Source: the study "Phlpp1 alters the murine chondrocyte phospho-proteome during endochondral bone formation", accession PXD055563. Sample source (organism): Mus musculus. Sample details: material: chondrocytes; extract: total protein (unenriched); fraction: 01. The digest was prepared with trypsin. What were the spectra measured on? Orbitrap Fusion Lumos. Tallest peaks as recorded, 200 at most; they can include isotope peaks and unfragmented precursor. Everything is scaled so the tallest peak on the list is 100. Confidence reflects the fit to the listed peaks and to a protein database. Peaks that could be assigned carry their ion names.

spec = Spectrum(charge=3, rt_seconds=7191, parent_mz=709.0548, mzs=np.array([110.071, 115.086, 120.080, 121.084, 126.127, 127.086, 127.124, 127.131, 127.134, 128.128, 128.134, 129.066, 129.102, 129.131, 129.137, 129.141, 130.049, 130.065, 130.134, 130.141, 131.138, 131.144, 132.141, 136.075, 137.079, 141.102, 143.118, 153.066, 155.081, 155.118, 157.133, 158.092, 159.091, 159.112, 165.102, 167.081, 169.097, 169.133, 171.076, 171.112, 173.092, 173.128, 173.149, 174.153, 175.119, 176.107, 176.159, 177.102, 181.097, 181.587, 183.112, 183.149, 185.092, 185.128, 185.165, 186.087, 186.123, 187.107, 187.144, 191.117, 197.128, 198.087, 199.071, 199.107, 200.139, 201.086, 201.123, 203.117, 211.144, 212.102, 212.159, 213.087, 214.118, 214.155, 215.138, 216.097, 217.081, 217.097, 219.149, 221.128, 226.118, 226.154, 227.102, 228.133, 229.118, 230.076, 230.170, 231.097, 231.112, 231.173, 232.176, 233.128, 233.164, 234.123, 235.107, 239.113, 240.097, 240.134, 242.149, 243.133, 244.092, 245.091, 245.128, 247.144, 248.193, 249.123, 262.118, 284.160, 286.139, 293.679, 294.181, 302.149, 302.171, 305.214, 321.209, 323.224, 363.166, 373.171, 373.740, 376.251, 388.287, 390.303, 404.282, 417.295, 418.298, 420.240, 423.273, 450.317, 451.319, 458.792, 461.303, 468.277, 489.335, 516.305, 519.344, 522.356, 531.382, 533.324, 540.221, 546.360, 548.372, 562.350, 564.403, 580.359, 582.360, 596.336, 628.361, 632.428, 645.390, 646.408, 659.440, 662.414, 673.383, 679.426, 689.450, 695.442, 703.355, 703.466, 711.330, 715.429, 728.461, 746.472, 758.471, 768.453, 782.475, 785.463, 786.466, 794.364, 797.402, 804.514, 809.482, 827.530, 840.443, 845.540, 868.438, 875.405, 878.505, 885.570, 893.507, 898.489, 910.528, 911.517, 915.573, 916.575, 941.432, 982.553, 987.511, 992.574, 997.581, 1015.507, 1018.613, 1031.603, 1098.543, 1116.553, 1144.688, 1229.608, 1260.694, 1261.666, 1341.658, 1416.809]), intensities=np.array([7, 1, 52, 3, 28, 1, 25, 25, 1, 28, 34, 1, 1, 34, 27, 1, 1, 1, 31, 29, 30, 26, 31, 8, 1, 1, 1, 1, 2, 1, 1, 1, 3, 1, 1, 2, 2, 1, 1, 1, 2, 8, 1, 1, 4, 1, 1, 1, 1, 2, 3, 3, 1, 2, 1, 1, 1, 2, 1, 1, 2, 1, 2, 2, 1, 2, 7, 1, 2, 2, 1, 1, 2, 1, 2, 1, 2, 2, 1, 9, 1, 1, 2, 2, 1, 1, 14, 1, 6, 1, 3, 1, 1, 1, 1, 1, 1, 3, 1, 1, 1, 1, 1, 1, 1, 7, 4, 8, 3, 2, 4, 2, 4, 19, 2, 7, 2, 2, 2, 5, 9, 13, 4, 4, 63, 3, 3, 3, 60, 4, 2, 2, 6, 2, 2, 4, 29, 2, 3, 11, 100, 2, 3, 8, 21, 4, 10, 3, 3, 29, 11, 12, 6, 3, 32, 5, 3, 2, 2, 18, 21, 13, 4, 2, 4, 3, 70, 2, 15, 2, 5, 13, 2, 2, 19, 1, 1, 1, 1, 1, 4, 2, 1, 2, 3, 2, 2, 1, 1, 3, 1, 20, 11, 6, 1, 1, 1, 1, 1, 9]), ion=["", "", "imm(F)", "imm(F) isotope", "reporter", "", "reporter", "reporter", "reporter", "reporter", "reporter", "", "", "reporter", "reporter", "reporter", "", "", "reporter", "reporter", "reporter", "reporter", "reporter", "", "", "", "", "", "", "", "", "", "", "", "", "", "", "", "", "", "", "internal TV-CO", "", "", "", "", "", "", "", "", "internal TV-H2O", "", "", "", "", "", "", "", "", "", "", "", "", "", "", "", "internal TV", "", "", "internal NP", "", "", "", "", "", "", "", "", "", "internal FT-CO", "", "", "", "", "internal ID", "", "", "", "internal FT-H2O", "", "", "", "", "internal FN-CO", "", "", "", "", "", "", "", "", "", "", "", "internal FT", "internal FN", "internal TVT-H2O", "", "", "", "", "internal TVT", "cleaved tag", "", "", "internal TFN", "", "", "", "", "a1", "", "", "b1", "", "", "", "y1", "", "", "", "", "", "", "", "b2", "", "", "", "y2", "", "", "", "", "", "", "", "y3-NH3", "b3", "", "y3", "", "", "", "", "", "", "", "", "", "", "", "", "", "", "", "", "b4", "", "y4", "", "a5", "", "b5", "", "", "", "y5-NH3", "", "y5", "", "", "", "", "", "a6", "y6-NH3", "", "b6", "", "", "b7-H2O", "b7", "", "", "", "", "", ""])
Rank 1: (tmtpro)-IIDC(triox)AFTVTFNPK(tmtpro) (probable, 90%)
Modified residues: a TMTpro tag on the N-terminus, trioxidation on C4 and a TMTpro tag on K13
Elemental formula: C84[13C]14H155N17[15N]4O28S
Theoretical neutral mass: 2124.1422 Da
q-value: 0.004
Protein match: Methionine aminopeptidase 2 (Metap2, O08663)
Residues whose order the peaks leave open: none